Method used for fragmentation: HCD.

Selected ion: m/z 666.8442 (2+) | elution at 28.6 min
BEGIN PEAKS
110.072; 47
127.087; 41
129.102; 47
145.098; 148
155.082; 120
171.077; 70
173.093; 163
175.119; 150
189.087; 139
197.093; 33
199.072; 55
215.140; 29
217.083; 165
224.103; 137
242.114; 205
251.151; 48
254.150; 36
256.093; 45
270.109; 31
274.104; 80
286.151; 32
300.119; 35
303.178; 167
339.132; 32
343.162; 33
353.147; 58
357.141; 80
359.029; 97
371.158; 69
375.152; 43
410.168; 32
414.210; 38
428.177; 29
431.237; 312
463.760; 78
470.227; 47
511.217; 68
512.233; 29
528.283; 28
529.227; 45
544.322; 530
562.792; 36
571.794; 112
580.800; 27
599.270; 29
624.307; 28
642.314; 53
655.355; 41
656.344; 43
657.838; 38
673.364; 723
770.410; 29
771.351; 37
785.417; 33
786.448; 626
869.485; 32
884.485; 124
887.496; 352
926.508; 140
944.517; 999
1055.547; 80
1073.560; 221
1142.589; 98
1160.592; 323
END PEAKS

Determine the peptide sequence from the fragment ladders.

A precursor at m/z 666.8442 with charge 2+ means a neutral mass of 1331.674 Da.

Reading from the C-terminal end, the y series starts at water plus a proton (19.018):
y1 175.119: +156.101 = R
y2 303.178: +128.059 = Q
y3 431.237: +128.059 = Q
y4 544.322: +113.085 = L/I
y5 673.364: +129.042 = E
y6 786.448: +113.084 = L/I
y7 887.496: +101.048 = T
y8 944.517: +57.021 = G
y9 1073.560: +129.043 = E
y10 1160.592: +87.032 = S
Last y ion to whole peptide (MH+): 172.09 = a gap consistent with A + T

Partial sequence: [172.09 Da]SEGTLELQQR. Mass does not tell L from I, so L stands for either.

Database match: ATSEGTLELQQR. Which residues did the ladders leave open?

AT weighs 172.085, for the gap of 172.09.
The peptide's calculated mass is 1331.668 Da.

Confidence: confident
Peak annotations:
y(8) 944.517
y(5) 673.364
y(6) 786.448
y(4) 544.322
y(7) 887.496
y(10) 1160.592
y(3) 431.237
y(9) 1073.560
b(3)-H2O 242.114
y(2) 303.178
int. SE 217.083
b(2) 173.093
y(1) 175.119
a(2) 145.098
y(8)-H2O 926.508
int. TS 189.087
b(2)-H2O 155.082
y(10)-H2O(2+) 571.794
y(10)-H2O 1142.589
int. SEG 274.104
y(9)-H2O 1055.547
y(8)-H2O(2+) 463.760
int. TS-H2O 171.077
b(4)-H2O 371.158
int. SE-H2O 199.072
b(7)-H2O 642.314
int. SEG-H2O 256.093
b(6)-H2O 529.227
int. TSEG 375.152
y(5)-NH3 656.344
y(5)-H2O 655.355
y(3)-NH3 414.210
p-H2O(2+) 657.838
b(8)-H2O 771.351
y(7)-H2O 869.485
y(2)-NH3 286.151
int. TL 215.140
b(5)-H2O 428.177
y(9)-H2O(2+) 528.283
y(10)(2+) 580.800